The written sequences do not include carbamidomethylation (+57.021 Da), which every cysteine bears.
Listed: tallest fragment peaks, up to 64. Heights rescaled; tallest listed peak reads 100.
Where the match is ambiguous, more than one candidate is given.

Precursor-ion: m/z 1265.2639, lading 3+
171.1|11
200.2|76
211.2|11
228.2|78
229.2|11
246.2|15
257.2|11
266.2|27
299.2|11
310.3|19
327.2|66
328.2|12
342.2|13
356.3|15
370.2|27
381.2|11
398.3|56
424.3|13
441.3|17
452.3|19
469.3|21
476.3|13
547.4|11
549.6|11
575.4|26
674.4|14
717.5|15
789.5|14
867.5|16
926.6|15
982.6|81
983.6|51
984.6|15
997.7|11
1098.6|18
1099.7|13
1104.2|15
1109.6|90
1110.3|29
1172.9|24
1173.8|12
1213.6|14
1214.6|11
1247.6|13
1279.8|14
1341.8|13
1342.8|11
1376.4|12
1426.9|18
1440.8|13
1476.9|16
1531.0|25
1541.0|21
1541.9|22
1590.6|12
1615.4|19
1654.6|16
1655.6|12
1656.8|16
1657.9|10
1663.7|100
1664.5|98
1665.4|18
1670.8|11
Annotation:
200.2 a2
211.2 b2-NH3
228.2 b2
246.2 y2
299.2 a3
310.3 b3-NH3
327.2 b3
381.2 b4-NH3
398.3 b4
441.3 a5
452.3 b5-NH3
469.3 b5
674.4 y6
717.5 b8-NH3
789.5 y7
926.6 y8 or b10-H2O
997.7 y9
1098.6 y10
1099.7 y10 isotope
1104.2 b21-H2O 2+
1109.6 y30 3+
1172.9 y21 2+
1213.6 y11
1214.6 y11 isotope
1341.8 y12
1342.8 y12 isotope
1376.4 y24 2+
1440.8 y13
1531.0 y27 2+
1656.8 y15
1657.9 y15 isotope
1663.7 y30 2+
Ranking:
1. NIVAAPPAPLVYEDPAECDDSEVQDTAHDEAVEVK - high
Modified residues: only the fixed ones
Molecular formula: C162H249N41O62S
Calculated monoisotopic mass: 3792.7312 Da
Matched intensity: 55%
Bond coverage: 16 of 34
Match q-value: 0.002
From protein: Kinetoplast-associated protein, putative (Tb08.10K10.440, Q57YV4)
Precursor neutral mass: 3792.770 Da
Residues whose order the peaks leave open: N1-I2, P6-A8, P9-V11, Y12-D14, P15-D20, S21-E22, A27-H28, E30-E33, V34-K35

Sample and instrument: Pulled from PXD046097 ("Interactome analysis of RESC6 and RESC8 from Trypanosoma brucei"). The sample derives from Trypanosoma brucei. The sample: strain: procyclic form 29-13; material: mitochondrial extract; extract: streptavidin pulldown of biotinylated proteins; genotype: RESC6-TurboID, RESC14 RNAi. Proteins were cut into peptides with trypsin. Acquired on Orbitrap Fusion Lumos with HCD. Fragment m/z values are accurate only to about 0.5.